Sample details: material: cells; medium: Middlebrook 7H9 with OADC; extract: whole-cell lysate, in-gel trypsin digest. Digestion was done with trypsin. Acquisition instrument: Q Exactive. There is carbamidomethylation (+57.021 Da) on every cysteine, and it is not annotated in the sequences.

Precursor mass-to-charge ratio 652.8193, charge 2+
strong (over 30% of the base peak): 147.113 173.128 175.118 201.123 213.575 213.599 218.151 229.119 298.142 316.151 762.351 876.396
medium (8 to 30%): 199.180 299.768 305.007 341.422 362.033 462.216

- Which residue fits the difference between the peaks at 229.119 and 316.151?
  The step is 87.032; serine (S) has residue mass 87.032 and matches it.

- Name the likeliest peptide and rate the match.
  LDSINGGSVEDAK (confidence 99%)

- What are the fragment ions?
  y9 = 876.396, a2 = 201.123, b2 = 229.119, b3-H2O = 298.142, y2 = 218.151, y8 = 762.351, b3 = 316.151, y1 = 147.113, y4 = 462.216

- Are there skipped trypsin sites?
  None present.

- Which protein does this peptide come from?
  Transcription termination factor Rho (rho, P9WHF3), residues 294 to 306.

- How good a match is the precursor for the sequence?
  Theory gives m/z 652.8201; the error is then -1.2 ppm.

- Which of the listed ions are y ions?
  y1, y2, y4, y8 and y9.